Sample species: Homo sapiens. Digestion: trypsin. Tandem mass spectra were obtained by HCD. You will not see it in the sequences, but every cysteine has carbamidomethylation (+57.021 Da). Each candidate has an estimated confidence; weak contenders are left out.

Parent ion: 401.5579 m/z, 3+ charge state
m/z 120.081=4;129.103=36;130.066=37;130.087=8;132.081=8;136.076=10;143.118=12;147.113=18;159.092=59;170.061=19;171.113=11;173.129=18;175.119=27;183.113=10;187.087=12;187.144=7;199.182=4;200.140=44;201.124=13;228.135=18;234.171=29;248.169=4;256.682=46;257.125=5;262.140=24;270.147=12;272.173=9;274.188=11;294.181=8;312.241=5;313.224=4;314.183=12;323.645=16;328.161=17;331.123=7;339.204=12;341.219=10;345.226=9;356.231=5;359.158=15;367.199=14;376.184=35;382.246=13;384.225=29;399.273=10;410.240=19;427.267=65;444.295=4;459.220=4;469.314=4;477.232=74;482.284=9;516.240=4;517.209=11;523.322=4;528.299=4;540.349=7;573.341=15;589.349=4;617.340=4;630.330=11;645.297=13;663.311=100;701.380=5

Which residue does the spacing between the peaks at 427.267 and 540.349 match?
Between the peaks lies a gap of 113.082, matching leucine or isoleucine (L/I), for which the residue mass is 113.084.

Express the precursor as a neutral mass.
Multiplying (m/z − 1.00728) by 3 gives a neutral mass of 1201.652 Da.

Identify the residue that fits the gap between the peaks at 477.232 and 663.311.
It works out to 186.079, which fits tryptophan (W) (residue mass 186.079).

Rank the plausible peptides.
AKNLIWTNDK
Estimated confidence: 0.99

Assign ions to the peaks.
147.113 → y1
262.140 → y2
376.184 → y3
477.232 → y4
663.311 → y5
200.140 → b2
314.183 → b3
427.267 → b4
540.349 → b5
129.103 → y1-H2O
130.087 → y1-NH3
359.158 → y3-NH3
459.220 → y4-H2O
645.297 → y5-H2O
323.645 → y5-NH3(2+)
183.113 → b2-NH3
410.240 → b4-NH3
523.322 → b5-NH3
399.273 → a4
228.135 → int. NL
331.123 → int. TND
341.219 → int. NLI
356.231 → int. KNL
469.314 → int. KNLI
517.209 → int. WTND
159.092 → immonium W